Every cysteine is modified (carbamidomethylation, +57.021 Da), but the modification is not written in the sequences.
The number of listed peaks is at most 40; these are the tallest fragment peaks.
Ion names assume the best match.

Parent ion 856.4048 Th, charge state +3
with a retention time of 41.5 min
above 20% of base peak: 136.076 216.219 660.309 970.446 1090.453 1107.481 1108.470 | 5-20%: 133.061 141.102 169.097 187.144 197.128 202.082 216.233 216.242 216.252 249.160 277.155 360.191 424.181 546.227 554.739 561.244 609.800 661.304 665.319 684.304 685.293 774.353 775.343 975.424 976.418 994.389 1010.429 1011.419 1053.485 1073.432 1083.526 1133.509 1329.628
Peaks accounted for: {"y1 +N": 133.061, "y6": 684.304, "y9 +PND": 1010.429, "y10 +P": 1107.481, "y12^2 +TL": 661.304, "b2 +AP": 169.097, "b9": 970.446, "b10 +Y": 1133.509, "y10-NH3": 1090.453, "b12-H2O": 1329.628, "b12-H2O^2": 665.319, "a2": 141.102, "int(NS)": 202.082, "int(IY-CO)": 249.160, "int(IY)": 277.155, "int(PPND)": 424.181, "int(PPNDH)": 561.244, "int(PPNDHV)": 660.309, "Y immonium": 136.076}
Candidate: APTDDDKNIYLTLPPNDHVNSNN
Confidence: 90%
Next best: none close
Formula: C109H167N31O41 | Monoisotopic mass: 2566.1936 Da | Intensity explained: 55% | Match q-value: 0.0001 | Precursor neutral mass: 2566.193 Da

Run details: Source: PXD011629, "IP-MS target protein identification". Experimental condition: material: SDS-PAGE gel band of immunoprecipitate; treatment: immunoprecipitation with monoclonal antibody; extract: antibody pull-down, in-gel digest. Enzymatic digestion was performed using trypsin. Fragmentation | HCD.